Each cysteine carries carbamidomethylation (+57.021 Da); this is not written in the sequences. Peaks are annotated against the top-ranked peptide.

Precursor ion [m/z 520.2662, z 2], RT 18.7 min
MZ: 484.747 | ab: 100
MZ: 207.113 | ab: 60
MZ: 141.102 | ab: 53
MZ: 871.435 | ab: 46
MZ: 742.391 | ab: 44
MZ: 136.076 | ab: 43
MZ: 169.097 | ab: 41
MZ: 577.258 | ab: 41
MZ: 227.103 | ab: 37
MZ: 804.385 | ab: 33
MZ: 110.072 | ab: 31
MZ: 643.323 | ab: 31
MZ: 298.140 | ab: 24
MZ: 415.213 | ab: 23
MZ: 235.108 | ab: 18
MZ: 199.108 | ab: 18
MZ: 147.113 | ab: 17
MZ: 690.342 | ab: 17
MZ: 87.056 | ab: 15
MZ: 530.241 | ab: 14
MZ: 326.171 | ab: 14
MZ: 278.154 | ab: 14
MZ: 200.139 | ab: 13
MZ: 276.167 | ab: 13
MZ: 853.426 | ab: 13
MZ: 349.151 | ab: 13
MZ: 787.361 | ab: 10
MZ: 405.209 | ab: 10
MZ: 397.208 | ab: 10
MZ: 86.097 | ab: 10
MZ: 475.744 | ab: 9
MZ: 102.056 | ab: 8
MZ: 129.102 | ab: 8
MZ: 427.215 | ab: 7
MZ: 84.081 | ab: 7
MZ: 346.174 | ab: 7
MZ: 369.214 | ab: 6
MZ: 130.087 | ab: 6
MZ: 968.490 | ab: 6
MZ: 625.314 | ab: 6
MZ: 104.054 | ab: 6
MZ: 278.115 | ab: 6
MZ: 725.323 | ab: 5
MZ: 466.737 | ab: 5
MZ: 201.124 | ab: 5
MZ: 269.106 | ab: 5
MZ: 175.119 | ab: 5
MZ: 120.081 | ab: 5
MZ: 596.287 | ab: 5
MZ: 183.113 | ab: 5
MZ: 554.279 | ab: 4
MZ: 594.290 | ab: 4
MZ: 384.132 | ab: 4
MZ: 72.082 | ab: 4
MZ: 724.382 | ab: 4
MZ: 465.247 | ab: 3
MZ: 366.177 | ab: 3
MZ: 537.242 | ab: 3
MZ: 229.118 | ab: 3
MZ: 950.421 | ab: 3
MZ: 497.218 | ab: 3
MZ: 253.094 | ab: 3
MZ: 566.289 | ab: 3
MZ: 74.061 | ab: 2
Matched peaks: {"imm(V)": 72.082, "imm(K-NH3)": 84.081, "imm(L/I)": 86.097, "imm(E)": 102.056, "imm(M)": 104.054, "imm(H)": 110.072, "y1-H2O": 129.102, "y1-NH3": 130.087, "a2": 141.102, "y1": 147.113, "b2": 169.097, "PE-CO internal": 199.108, "EV-CO internal": 201.124, "PE internal": 227.103, "EV internal": 229.118, "DH internal": 253.094, "HM internal": 269.106, "y2": 278.154, "b3": 298.140, "PEV internal": 326.171, "IDH internal": 366.177, "a4": 369.214, "DHM internal": 384.132, "b4": 397.208, "y3": 415.213, "y7-H2O++": 427.215, "VIDH internal": 465.247, "y8-H2O++": 475.744, "y8++": 484.747, "IDHM internal": 497.218, "y4": 530.241, "PEVID internal": 554.279, "b6": 625.314, "y5": 643.323, "y6-H2O": 724.382, "y6": 742.391, "y7-H2O": 853.426, "y7": 871.435, "y8": 968.490}
Suggested sequence: APEVIDHMK (0.99)
Mods: none
Formula: C45H74N12O14S
Theoretical neutral mass: 1038.5168 Da
Error: +1.0 ppm
Bond coverage: 8 of 8
Protein: Oxidative stress defense protein (GPY51_07590, A0A6L9JLV2)
Protein's organism: Photorhabdus laumondii
Neutral mass: 1038.518 Da
Stretches of unproven order: none

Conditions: In terms of species, the sample is from Photorhabdus laumondii. Protease for the digest: trypsin. Mass spectrometer used: Q Exactive.